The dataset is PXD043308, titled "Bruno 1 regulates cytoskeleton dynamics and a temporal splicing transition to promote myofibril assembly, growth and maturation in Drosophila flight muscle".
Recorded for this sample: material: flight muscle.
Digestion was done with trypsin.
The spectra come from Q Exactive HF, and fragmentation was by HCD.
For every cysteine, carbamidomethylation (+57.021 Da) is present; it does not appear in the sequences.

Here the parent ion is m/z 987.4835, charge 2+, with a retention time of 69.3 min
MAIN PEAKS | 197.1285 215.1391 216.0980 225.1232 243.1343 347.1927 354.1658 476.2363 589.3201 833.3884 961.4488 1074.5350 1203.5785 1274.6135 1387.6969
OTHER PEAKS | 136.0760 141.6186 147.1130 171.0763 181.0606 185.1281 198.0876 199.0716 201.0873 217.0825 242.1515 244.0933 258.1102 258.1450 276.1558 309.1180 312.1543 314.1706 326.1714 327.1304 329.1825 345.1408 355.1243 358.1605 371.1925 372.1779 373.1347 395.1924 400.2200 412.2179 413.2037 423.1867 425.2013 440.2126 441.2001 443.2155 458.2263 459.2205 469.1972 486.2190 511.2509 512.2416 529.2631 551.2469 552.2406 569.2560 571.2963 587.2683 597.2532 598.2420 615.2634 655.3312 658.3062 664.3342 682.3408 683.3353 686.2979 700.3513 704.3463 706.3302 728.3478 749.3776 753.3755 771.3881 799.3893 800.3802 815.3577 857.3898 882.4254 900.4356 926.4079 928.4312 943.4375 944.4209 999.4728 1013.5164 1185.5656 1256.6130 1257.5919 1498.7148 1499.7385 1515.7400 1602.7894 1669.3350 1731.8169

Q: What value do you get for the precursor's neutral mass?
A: With 1.00728 as the proton mass, (m/z − 1.00728) × 2 = 1972.952 Da.

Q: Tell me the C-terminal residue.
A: Lysine, written K.

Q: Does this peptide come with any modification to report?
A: Negative.

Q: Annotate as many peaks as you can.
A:
ion	m/z
y1	147.1130
y2	276.1558
y3	347.1927
y4	476.2363
y5	589.3201
y6	704.3463
y7	833.3884
y8	961.4488
y9	1074.5350
y10	1203.5785
y11	1274.6135
y12	1387.6969
y14	1602.7894
y15	1731.8169
b2	243.1343
b3	372.1779
b5	587.2683
b6	700.3513
b7	771.3881
b8	900.4356
b9	1013.5164
y2-H2O	258.1450
y3-H2O	329.1825
y4-H2O	458.2263
y8-H2O	943.4375
y8-NH3	944.4209
y10-H2O	1185.5656
y11-H2O	1256.6130
y11-NH3	1257.5919
y13-H2O(2+)	749.3776
b2-H2O	225.1232
b3-H2O	354.1658
b4-H2O	441.2001
b5-H2O	569.2560
b6-H2O	682.3408
b7-H2O	753.3755
b8-H2O	882.4254
a2	215.1391
int. LA	185.1281
int. SQ-H2O	198.0876
int. ES-H2O	199.0716
int. AE	201.0873
int. SQ	216.0980
int. ES	217.0825
int. QL	242.1515
int. QE	258.1102
int. LAE	314.1706
int. ESQ-H2O	327.1304
int. ESQ	345.1408
int. QED-H2O	355.1243
int. EDL	358.1605
int. EIQ	371.1925
int. QED	373.1347
int. SQLA	400.2200
int. LEAE	443.2155
int. IQED	486.2190

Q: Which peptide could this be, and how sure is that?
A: {"ELESQLAEIQEDLEAEK": 0.99}

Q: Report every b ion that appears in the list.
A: b2, b3, b5, b6, b7, b8 and b9.